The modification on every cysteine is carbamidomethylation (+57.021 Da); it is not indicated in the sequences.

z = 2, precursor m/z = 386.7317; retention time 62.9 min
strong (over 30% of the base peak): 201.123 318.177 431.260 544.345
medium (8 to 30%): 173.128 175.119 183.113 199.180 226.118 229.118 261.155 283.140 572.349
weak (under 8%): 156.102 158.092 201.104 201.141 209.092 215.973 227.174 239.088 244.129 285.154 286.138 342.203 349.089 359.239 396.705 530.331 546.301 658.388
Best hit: DLILGNK
How sure: very high
Alternatives: n/a
Modifications: none
Chemical formula: C34H61N9O11
Calculated monoisotopic mass: 771.4491 Da
Precursor mass error: -0.3 ppm
Order not shown by the fragments: D1-L2, N6-K7
Labelled peaks:
y2 261.155
y3 318.177
y4 431.260
y5 544.345
b2 229.118
b3 342.203
y2-NH3 244.129
a2 201.123
internal LI-CO 199.180
internal LI 227.174
internal LGN 285.154

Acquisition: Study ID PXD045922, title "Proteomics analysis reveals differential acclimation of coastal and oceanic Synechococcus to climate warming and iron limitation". The sample: organism: Synechococcus sp; material: cells; medium: Aquil synthetic seawater. Cleaved with trypsin. Instrument of acquisition: Q Exactive.